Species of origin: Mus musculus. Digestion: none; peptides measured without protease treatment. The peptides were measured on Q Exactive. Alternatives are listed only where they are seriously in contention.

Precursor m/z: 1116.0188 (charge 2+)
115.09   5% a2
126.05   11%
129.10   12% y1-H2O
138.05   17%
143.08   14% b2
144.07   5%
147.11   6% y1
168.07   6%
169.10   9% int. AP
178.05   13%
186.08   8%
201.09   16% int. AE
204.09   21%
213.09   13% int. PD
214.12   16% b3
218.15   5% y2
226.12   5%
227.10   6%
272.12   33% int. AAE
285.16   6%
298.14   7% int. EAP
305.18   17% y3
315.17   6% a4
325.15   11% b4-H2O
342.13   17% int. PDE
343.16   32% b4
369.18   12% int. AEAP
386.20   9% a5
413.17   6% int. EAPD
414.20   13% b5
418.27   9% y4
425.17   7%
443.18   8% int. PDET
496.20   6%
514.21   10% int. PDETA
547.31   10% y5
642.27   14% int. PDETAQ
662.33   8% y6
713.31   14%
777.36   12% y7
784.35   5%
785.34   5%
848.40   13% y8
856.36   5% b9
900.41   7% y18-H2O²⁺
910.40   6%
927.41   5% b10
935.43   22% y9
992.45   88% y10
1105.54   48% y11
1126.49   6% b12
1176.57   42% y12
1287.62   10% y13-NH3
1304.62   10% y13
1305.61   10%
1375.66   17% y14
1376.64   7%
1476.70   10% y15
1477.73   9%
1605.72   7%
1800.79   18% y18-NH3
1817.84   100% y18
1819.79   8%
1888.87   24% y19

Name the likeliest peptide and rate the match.
AAAEAPDETAQALGSADDELSAK, probability 99%

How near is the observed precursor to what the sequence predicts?
Using the theoretical m/z of 1116.0191, one obtains an error of -0.3 ppm.

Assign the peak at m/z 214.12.
The peak at m/z 214.12 is the ion b3, which here means the first 3 residues (AAA), charge 1+.

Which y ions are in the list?
y1, y2, y3, y4, y5, y6, y7, y8, y9, y10, y11, y12, y13, y14, y15, y18 and y19.

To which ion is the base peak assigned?
You are looking at y18 at m/z 1817.84, which corresponds to the last 18 residues (PDETAQALGSADDELSAK), charge 1+.